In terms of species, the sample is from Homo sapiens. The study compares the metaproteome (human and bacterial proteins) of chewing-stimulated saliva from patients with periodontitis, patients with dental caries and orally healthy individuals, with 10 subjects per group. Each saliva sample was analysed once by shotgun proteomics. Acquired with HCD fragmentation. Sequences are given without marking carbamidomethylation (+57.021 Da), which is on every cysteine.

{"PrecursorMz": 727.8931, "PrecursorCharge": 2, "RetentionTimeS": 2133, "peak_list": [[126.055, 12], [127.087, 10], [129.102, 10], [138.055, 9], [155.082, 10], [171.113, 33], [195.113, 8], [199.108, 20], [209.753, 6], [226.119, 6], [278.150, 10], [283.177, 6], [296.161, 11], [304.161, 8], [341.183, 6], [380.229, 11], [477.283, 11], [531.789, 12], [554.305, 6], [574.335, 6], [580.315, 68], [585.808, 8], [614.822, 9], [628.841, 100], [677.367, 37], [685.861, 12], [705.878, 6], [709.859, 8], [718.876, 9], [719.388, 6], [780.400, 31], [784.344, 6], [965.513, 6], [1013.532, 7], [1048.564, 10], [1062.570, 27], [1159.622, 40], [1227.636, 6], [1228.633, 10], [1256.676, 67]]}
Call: TPPPPGKPEGRPPQ
Match confidence: 99%
Elemental formula: C65H103N19O19
Calculated mass: 1453.7678 Da
Precursor mass error: +2.7 ppm
Intensity explained: 79%
Backbone bonds with an ion: 8 of 13
Measured neutral mass: 1453.772 Da
Residues the ladder does not order: G6-K7, P8-E9, G10-R11, P12-Q14
Ion assignments: {"127.087": "internal PG-CO", "155.082": "internal PG", "171.113": "a2", "195.113": "internal PP", "199.108": "b2", "226.119": "y2-H2O", "278.150": "b3-H2O", "283.177": "internal PGK", "296.161": "b3", "341.183": "y3", "380.229": "internal PPGK", "477.283": "internal PPPGK", "531.789": "y10(2+)", "554.305": "y5", "574.335": "internal PPPPGK", "580.315": "y11(2+)", "628.841": "y12(2+)", "677.367": "y13(2+)", "780.400": "y7", "965.513": "y9", "1062.570": "y10", "1159.622": "y11", "1256.676": "y12"}